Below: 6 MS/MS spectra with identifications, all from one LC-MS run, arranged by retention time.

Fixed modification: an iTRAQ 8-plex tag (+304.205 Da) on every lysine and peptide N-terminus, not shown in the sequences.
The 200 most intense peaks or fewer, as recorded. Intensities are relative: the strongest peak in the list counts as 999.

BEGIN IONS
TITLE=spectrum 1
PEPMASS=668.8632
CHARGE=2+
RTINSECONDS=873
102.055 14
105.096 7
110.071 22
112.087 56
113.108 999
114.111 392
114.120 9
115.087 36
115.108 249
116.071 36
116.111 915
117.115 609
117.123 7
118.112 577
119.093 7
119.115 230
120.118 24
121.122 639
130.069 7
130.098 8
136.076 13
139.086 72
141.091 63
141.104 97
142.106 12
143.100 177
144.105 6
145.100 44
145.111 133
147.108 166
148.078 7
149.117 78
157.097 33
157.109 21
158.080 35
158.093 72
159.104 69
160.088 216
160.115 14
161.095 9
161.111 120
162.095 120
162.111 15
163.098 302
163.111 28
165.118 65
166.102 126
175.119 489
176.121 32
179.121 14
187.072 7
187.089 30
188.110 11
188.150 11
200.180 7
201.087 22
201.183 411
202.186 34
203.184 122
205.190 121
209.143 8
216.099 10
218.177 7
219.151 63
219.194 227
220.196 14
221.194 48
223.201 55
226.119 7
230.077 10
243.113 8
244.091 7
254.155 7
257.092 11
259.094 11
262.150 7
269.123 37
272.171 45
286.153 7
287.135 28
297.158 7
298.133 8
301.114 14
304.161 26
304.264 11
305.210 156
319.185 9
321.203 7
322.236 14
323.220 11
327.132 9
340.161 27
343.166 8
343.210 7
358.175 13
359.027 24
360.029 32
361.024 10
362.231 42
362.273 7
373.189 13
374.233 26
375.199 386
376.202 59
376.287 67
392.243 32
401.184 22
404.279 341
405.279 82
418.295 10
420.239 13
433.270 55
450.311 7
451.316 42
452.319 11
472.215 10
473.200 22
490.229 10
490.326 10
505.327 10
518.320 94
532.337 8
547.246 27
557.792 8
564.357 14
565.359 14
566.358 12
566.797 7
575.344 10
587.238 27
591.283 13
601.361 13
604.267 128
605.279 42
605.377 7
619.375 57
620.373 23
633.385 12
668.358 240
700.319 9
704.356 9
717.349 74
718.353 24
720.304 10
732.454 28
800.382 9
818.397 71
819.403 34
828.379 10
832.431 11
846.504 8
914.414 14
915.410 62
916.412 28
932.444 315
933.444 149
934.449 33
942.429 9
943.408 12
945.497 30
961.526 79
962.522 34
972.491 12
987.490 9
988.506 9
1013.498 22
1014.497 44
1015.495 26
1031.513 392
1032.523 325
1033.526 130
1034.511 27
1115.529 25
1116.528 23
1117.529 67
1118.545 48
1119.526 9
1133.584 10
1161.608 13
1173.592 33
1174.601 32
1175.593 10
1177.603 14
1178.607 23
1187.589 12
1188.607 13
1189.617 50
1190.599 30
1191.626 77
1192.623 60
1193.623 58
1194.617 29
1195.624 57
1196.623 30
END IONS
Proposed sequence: VNTLGGDAER via the M+1 peak
How sure: firm, 99%
Other contenders: -
Measured neutral mass: 1335.712 Da (M+1 peak) | Residues the ladder does not order: none
Fragment matches:
175.119: y1
304.161: y2
375.199: y3
490.229: y4
547.246: y5
604.267: y6
717.349: y7
818.397: y8
932.444: y9
404.279: b1
518.320: b2
619.375: b3
732.454: b4
846.504: b6
961.526: b7
1161.608: b9
157.109: y1-H2O
158.093: y1-NH3
286.153: y2-H2O
287.135: y2-NH3
358.175: y3-NH3
472.215: y4-H2O
473.200: y4-NH3
587.238: y6-NH3
700.319: y7-NH3
800.382: y8-H2O
401.184: y8-NH3 2+
915.410: y9-NH3
601.361: b3-H2O
376.287: a1
490.326: a2
668.358: precursor 2+
230.077: GGD internal
244.091: GDA internal
301.114: GGDA internal
102.055: immonium E
112.087: immonium R-NH3
305.210: intact tag
113.108: tag reporter
114.111: tag reporter
114.120: tag reporter
115.108: tag reporter
116.111: tag reporter
117.115: tag reporter
117.123: tag reporter
118.112: tag reporter
119.115: tag reporter
120.118: tag reporter
121.122: tag reporter
176.121: y1 isotope
376.202: y3 isotope
405.279: b1 isotope
620.373: b3 isotope
718.353: y7 isotope
819.403: y8 isotope
916.412: y9-NH3 isotope
933.444: y9 isotope
934.449: y9 2nd isotope
962.522: b7 isotope

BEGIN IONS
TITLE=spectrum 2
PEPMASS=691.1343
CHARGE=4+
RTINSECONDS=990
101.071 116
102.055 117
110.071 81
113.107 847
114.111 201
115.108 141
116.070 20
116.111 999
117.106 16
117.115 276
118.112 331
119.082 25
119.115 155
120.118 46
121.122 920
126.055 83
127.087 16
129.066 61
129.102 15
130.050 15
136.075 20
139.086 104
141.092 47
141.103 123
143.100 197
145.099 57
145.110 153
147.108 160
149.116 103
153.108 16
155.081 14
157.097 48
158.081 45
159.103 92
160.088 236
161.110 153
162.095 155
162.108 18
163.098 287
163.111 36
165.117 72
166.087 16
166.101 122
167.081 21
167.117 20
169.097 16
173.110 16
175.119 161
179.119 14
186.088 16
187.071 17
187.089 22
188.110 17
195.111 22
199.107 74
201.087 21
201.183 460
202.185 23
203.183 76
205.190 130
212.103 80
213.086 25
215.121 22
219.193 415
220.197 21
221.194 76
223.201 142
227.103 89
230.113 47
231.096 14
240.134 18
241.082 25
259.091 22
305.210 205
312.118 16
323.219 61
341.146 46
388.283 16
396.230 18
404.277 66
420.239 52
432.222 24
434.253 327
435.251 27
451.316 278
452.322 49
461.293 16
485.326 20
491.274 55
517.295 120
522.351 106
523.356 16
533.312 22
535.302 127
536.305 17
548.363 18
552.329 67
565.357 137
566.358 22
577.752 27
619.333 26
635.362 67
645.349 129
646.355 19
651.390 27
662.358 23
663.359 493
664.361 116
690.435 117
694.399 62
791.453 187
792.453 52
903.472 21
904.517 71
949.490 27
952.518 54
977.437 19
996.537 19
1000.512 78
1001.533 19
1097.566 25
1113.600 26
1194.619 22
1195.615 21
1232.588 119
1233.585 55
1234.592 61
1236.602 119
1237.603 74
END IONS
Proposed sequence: ETQPPPPKEEDLPENK via the M+1 peak
How sure: firm, 99%
Other contenders: -
Measured neutral mass: 2760.508 Da (M+1 peak) | Residues the ladder does not order: P4-L12
Fragment matches:
451.316: y1
565.357: y2
694.399: y3
791.453: y4
396.230: y4 2+
1113.600: y14 2+
434.253: b1
535.302: b2
663.359: b3
517.295: b2-H2O
645.349: b3-H2O
341.146: PEN internal
903.472: PKEED internal
101.071: immonium Q
102.055: immonium E
305.210: intact tag
113.107: tag reporter
114.111: tag reporter
115.108: tag reporter
116.111: tag reporter
117.106: tag reporter
117.115: tag reporter
118.112: tag reporter
119.115: tag reporter
120.118: tag reporter
121.122: tag reporter
452.322: y1 isotope
536.305: b2 isotope
566.358: y2 isotope
646.355: b3-H2O isotope
664.361: b3 isotope
792.453: y4 isotope

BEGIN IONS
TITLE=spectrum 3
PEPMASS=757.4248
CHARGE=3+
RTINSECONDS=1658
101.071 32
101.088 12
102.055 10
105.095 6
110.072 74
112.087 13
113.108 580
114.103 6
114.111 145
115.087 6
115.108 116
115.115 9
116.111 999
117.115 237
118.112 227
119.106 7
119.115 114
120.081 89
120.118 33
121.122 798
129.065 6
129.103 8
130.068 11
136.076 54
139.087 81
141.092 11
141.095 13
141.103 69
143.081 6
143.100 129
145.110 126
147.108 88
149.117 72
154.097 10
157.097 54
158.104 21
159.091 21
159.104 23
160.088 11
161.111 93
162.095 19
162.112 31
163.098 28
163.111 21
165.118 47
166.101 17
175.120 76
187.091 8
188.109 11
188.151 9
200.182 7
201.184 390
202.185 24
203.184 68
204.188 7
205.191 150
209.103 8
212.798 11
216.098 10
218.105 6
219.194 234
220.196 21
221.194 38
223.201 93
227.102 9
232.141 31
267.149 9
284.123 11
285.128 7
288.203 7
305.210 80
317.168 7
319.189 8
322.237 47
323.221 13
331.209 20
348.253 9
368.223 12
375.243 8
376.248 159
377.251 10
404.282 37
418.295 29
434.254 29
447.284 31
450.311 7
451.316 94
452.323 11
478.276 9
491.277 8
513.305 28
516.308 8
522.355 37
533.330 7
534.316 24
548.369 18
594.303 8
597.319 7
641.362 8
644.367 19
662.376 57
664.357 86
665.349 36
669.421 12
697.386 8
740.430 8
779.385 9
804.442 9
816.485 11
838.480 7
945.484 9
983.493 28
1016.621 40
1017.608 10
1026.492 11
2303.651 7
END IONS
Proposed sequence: AASQPGEIKDWFVGR via the M+1 peak
How sure: firm, 99%
Other contenders: -
Measured neutral mass: 2269.253 Da (M+1 peak) | Residues the ladder does not order: P5-E7, I8-K9
Fragment matches:
175.120: y1
232.141: y2
331.209: y3
478.276: y4
664.357: y5
779.385: y6
804.442: y11 2+
376.248: b1
447.284: b2
534.316: b3
662.376: b4
945.484: b7
516.308: b3-H2O
644.367: b4-H2O
348.253: a1
101.071: immonium Q
102.055: immonium E
112.087: immonium R-NH3
159.091: immonium W
305.210: intact tag
113.108: tag reporter
114.103: tag reporter
114.111: tag reporter
115.108: tag reporter
115.115: tag reporter
116.111: tag reporter
117.115: tag reporter
118.112: tag reporter
119.106: tag reporter
119.115: tag reporter
120.118: tag reporter
121.122: tag reporter
377.251: b1 isotope

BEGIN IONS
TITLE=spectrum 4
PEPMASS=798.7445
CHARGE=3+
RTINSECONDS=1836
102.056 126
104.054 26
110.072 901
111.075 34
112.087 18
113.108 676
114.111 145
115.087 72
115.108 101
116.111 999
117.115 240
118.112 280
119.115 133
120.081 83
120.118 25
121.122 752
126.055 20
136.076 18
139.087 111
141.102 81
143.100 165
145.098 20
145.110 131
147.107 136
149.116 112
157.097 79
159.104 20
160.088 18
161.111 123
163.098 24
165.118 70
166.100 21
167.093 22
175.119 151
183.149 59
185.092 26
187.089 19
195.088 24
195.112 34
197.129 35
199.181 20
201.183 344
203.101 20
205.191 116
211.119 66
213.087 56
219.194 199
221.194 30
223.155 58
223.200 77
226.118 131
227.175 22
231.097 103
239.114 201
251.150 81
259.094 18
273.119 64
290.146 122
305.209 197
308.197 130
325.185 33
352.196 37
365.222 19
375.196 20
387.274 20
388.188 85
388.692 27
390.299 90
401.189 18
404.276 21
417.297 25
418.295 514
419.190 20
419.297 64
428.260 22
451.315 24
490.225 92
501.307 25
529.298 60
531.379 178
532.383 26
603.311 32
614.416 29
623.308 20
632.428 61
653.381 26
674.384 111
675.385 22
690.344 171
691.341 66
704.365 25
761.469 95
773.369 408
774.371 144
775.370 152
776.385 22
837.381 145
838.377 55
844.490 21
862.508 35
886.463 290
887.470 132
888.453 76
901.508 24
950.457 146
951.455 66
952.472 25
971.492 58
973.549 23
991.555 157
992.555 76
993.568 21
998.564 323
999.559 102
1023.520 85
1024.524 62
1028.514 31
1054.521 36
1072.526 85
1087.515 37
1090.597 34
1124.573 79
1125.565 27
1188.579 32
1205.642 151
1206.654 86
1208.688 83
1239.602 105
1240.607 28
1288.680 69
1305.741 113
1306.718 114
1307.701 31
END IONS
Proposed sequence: ILTETEVDTHLM[Oxidation]SLAERD via the M+1 peak
How sure: firm, 99%
Other contenders: -
Measured neutral mass: 2393.212 Da (M+1 peak) | Residues the ladder does not order: V7-D8, R17-D18
Fragment matches:
290.146: y2
419.190: y3
490.225: y4
603.311: y5
690.344: y6
837.381: y7
950.457: y8
1087.515: y9
1188.579: y10
418.295: b1
531.379: b2
632.428: b3
761.469: b4
862.508: b5
991.555: b6
1205.642: b8
1306.718: b9
273.119: y2-NH3
886.463: y8-CH4SO
1023.520: y9-CH4SO
1124.573: y10-CH4SO
1239.602: y11-CH4SO
614.416: b3-H2O
844.490: b5-H2O
973.549: b6-H2O
1288.680: b9-H2O
390.299: a1
352.196: THL internal
102.056: immonium E
104.054: immonium M
110.072: immonium H
112.087: immonium R-NH3
113.108: tag reporter
114.111: tag reporter
115.108: tag reporter
116.111: tag reporter
117.115: tag reporter
118.112: tag reporter
119.115: tag reporter
120.118: tag reporter
121.122: tag reporter
111.075: immonium H isotope
419.297: b1 isotope
532.383: b2 isotope
838.377: y7 isotope
887.470: y8-CH4SO isotope
951.455: y8 isotope
992.555: b6 isotope
1024.524: y9-CH4SO isotope
1206.654: b8 isotope
1240.607: y11-CH4SO isotope

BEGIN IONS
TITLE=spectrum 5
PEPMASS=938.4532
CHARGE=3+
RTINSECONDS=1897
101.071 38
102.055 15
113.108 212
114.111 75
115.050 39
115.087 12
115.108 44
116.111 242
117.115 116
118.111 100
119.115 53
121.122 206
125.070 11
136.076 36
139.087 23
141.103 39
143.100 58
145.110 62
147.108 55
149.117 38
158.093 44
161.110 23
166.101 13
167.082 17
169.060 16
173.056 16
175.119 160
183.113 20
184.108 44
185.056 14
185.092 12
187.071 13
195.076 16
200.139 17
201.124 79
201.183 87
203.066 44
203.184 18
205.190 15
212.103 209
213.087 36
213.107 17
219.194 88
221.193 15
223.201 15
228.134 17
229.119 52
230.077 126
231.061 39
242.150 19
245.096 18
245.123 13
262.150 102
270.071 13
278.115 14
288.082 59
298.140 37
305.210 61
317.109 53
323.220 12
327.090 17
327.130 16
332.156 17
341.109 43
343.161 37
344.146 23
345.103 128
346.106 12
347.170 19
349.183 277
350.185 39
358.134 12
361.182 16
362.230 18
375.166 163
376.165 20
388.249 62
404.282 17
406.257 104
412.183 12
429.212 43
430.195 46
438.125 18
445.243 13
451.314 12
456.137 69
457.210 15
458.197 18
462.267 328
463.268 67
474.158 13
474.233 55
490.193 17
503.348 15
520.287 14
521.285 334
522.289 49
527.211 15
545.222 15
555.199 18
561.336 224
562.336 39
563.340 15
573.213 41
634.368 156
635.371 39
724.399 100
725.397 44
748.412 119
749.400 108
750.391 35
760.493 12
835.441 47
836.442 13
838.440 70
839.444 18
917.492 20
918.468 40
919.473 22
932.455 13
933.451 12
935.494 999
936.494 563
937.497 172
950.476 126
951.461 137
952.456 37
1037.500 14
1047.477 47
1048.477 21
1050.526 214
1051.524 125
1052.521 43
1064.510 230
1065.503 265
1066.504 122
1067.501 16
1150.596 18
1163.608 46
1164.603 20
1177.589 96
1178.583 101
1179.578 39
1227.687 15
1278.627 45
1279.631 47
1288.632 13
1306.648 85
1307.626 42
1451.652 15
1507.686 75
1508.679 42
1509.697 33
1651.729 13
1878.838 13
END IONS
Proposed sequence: TDLNSDN[Deamidated]LQGGDDLDPNYVLSSR
How sure: good, 85%
Other contenders: TDLNSDNLQ[Deamidated]GGDDLDPNYVLSSR [speculative, 5%]
The fragments leave the site open.
Mass error: +2.6 ppm | Measured neutral mass: 2812.338 Da | Residues the ladder does not order: G10-D12
Fragment matches for the first candidate:
175.119: y1
262.150: y2
349.183: y3
462.267: y4
561.336: y5
724.399: y6
838.440: y7
935.494: y8
1050.526: y9
1163.608: y10
1278.627: y11
1507.686: y14
932.455: y17 2+
406.257: b1
521.285: b2
634.368: b3
748.412: b4
835.441: b5
950.476: b6
1065.503: b7
1178.583: b8
1306.648: b9
1878.838: b15
158.093: y1-NH3
245.123: y2-NH3
332.156: y3-NH3
445.243: y4-NH3
917.492: y8-H2O
918.468: y8-NH3
1047.477: b7-H2O
1288.632: b9-H2O
1037.500: a7
1150.596: a8
115.050: GG internal
173.056: GD internal
183.113: LS-H2O internal
184.108: PN-CO internal
185.056: SD-H2O internal
185.092: DP-CO internal
200.139: LN-CO internal
201.124: LS internal
203.066: SD internal
212.103: PN internal
213.087: DP internal
228.134: LN internal
229.119: DL internal
230.077: GGD internal
231.061: DN[Deamidated] internal
242.150: LQ internal
278.115: NY internal
288.082: GDD internal
317.109: NSD internal
327.130: DPN internal
343.161: DLN internal
344.146: DN[Deamidated]L internal
345.103: GGDD internal
358.134: QGGD internal
375.166: PNY internal
430.195: DLNS internal
474.233: PNYV internal
490.193: DPNY internal
101.071: immonium Q
136.076: immonium Y
305.210: intact tag
113.108: tag reporter
114.111: tag reporter
115.108: tag reporter
116.111: tag reporter
117.115: tag reporter
118.111: tag reporter
119.115: tag reporter
121.122: tag reporter
213.107: PN internal isotope
346.106: GGDD internal isotope
350.185: y3 isotope
463.268: y4 isotope
522.289: b2 isotope
562.336: y5 isotope
563.340: y5 2nd isotope
635.371: b3 isotope
725.397: y6 isotope
836.442: b5 isotope
839.444: y7 isotope
919.473: y8-NH3 isotope
936.494: y8 isotope
937.497: y8 2nd isotope
1048.477: b7-H2O isotope
1051.524: y9 isotope
1052.521: y9 2nd isotope
1066.504: b7 isotope
1067.501: b7 2nd isotope
1164.603: y10 isotope
1179.578: b8 isotope
1279.631: y11 isotope
1508.679: y14 isotope

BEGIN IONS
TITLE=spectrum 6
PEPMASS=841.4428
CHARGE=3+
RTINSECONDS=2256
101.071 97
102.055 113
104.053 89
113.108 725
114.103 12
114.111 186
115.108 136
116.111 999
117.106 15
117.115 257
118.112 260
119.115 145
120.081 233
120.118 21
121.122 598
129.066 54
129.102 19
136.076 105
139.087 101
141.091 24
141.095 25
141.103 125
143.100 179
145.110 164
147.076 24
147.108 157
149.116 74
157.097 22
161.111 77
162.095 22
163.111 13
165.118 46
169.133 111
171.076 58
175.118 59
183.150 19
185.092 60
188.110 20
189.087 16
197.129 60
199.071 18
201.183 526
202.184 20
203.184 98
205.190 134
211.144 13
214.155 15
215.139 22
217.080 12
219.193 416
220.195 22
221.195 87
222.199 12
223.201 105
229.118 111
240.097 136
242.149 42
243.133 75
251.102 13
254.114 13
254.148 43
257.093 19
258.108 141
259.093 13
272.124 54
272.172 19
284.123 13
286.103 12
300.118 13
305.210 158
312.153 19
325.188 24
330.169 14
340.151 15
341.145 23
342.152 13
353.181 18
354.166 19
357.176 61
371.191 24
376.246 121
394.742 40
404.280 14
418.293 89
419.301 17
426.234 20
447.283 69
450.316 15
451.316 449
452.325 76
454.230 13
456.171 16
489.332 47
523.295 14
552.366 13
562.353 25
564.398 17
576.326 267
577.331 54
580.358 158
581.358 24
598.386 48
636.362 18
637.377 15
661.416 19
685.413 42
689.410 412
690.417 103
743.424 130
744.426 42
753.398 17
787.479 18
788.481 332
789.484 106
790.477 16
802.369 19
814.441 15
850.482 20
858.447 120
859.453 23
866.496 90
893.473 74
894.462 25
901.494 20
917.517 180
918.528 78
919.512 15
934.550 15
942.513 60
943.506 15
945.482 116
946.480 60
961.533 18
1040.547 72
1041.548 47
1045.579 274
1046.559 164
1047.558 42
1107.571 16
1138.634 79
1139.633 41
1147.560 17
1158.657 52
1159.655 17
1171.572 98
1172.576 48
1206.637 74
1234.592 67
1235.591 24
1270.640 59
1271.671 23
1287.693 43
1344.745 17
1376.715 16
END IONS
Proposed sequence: AAEIVEQLESTTSDYEK via the M+1 peak
How sure: firm, 99%
Other contenders: -
Measured neutral mass: 2521.307 Da (M+1 peak) | Residues the ladder does not order: none
Fragment matches:
451.316: y1
580.358: y2
743.424: y3
858.447: y4
945.482: y5
1147.560: y7
1234.592: y8
376.246: b1
447.283: b2
576.326: b3
689.410: b4
788.481: b5
917.517: b6
1045.579: b7
1158.657: b8
1287.693: b9
562.353: y2-H2O
661.416: a4
353.181: EQL-H2O internal
357.176: VEQ internal
371.191: EQL internal
101.071: immonium Q
102.055: immonium E
136.076: immonium Y
305.210: intact tag
113.108: tag reporter
114.103: tag reporter
114.111: tag reporter
115.108: tag reporter
116.111: tag reporter
117.106: tag reporter
117.115: tag reporter
118.112: tag reporter
119.115: tag reporter
120.118: tag reporter
121.122: tag reporter
577.331: b3 isotope
581.358: y2 isotope
690.417: b4 isotope
744.426: y3 isotope
789.484: b5 isotope
859.453: y4 isotope
918.528: b6 isotope
946.480: y5 isotope
1159.655: b8 isotope
1235.591: y8 isotope

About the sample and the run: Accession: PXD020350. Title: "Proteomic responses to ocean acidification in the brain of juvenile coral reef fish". Sample source (organism): Acanthochromis polyacanthus. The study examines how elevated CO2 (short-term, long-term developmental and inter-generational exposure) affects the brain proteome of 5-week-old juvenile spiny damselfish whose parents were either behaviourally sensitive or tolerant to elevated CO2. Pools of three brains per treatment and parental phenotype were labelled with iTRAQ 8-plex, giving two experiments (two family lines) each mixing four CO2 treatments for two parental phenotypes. Sample details: material: whole brain; time: juvenile, 5 weeks old; extract: protein, tryptic peptides, SCX fractionated; mixed channels: control and elevated CO2 (short-term, long-term, inter-generational) for sensitive and tolerant parental phenotypes. Proteins were proteolysed with trypsin. The instrument in this experiment was Q Exactive HF.